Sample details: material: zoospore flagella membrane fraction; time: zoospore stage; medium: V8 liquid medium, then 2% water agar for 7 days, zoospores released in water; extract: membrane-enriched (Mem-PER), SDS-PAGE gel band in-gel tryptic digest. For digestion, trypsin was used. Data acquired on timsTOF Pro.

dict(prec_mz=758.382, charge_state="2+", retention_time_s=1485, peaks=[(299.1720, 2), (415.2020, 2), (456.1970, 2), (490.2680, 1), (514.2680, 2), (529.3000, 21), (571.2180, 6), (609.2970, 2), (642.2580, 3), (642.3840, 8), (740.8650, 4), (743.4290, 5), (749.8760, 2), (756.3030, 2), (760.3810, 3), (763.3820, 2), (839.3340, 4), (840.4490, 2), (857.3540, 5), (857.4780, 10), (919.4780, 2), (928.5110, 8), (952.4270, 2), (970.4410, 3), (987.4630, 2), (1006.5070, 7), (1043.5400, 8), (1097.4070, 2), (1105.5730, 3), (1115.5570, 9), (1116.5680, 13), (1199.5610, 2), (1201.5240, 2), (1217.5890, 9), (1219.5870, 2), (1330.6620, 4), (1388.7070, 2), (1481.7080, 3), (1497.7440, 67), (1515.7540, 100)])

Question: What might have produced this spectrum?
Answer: QGLC[Propionamide]DANTLPDGIK
Confidence: very likely, 90%

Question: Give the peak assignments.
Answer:
529.30,y5
642.38,y6
743.43,y7
857.48,y8
928.51,y9
1043.54,y10
1217.59,y11
609.30,y11^2
1330.66,y12
299.17,b3
987.46,b9
840.45,y8-17
456.20,b4-17
571.22,b5-17
642.26,b6-17
756.30,b7-17
857.35,b8-17
970.44,b9-17
1515.75,precursor

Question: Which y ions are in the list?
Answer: y5, y6, y7, y8, y9, y10, y11 and y12.

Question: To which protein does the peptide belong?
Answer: Secreted protein (L917_01272, W2M053), residues 220 to 233 (shared; other genes: 4).

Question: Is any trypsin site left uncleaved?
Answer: None.